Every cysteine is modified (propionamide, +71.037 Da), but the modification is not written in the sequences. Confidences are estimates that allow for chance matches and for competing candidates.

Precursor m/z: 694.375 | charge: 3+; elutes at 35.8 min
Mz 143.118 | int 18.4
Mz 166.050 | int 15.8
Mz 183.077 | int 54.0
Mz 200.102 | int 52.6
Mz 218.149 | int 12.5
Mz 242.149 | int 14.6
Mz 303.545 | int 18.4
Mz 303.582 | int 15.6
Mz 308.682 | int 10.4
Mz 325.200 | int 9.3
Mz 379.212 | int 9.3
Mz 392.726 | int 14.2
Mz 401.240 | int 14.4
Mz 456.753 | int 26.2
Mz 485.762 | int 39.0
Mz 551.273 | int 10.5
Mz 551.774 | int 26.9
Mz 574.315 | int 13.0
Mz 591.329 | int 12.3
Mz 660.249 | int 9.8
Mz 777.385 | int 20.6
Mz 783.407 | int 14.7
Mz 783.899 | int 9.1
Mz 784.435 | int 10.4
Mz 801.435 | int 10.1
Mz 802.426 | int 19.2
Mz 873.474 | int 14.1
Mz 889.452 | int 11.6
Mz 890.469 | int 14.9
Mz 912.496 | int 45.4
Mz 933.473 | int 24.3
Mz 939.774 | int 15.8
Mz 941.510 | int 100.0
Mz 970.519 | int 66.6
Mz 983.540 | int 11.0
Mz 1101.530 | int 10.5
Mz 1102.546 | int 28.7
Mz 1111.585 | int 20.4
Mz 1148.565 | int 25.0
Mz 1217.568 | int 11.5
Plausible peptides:
1. AQPARPPPPAQPGEIGEAVAK, probable
Elemental formula: C92H149N27O28
Intensity explained: 54%
Protein: Sorbin and SH3 domain containing 2 (SORBS2, A0AAA9TK61)
Residues: 830-850
Taxon: Bos taurus
Precursor neutral mass: 2080.103 Da
Peak annotations:
941.510  y19^2
970.519  y10
183.077  b2-NH3
200.102  b2
912.496  b9
485.762  y10^2
456.753  b9^2
1111.585  b11
242.149  int AVA
873.474  y9
574.315  y6
218.149  y2
983.540  b10
325.200  int PAR

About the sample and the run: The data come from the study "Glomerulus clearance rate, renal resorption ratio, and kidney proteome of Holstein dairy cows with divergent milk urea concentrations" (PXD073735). Taxon: Bos taurus. The sample: strain: German Holstein; material: kidney cortex and medulla; medium: total mixed ration, 15% crude protein. enzyme=trypsin. Mass spectrometer: Q Exactive HF.